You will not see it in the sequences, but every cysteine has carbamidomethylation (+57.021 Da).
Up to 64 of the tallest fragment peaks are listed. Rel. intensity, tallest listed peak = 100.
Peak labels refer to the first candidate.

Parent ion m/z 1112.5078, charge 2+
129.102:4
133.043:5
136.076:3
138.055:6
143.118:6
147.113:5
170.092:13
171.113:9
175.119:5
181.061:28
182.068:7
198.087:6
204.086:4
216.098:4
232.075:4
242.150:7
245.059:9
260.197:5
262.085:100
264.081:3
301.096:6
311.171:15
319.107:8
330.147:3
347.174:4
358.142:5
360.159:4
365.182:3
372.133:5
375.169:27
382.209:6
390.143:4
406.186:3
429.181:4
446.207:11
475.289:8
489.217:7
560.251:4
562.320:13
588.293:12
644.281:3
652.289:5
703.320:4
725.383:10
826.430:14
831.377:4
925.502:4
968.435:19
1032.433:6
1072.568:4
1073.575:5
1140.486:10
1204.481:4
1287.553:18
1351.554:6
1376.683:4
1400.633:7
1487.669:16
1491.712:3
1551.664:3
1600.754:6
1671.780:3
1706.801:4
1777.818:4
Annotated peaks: 175.119: y1; 406.186: y3; 652.289: y5; 1032.433: y8; 1204.481: y10; 1351.554: y11; 1551.664: y13; 171.113: b2; 242.150: b3; 489.217: b5; 560.251: b6; 1671.780: b16; 588.293: y5-64; 703.320: y6-64; 831.377: y7-64; 968.435: y8-64; 1140.486: y10-64; 1287.553: y11-64; 1400.633: y12-64; 1487.669: y13-64; 1600.754: y14-64; 143.118: a2; 133.043: immonium C(cam)
Likeliest peptide: AVACSALSIFGDHQDVM(+15.99)ACR
Posterior probability: 90%
PTMs: oxidation on M17 | Calculated mass: 2222.9871 Da | Backbone bonds with an ion: 12 of 19 | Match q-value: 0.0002 | From protein: Pyruvate ferredoxin/flavodoxin oxidoreductase family protein (TDE_0665, Q73PY0) | Residues the ladder does not order: A1-V2, C4-S5, S8-I9, G11-D12, H13-D15, A18-C19
Looks chimeric with: NM(+15.99)IAATNDTSDFVTYSSQLK (2+), giving 147.113: y1; 260.197: y2; 262.085: b2; 375.169: b3; 446.207: b4; 475.289: y4; 562.320: y5; 725.383: y6; 826.430: y7; 925.502: y8; 1072.568: y9

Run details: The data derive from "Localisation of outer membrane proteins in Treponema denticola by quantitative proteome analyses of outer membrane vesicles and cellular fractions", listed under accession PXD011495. The biological source of the sample is Treponema denticola ATCC 35405. Sample details: strain: ATCC 35405. Proteolysis was carried out with trypsin. The experiment used Q Exactive as its mass spectrometer.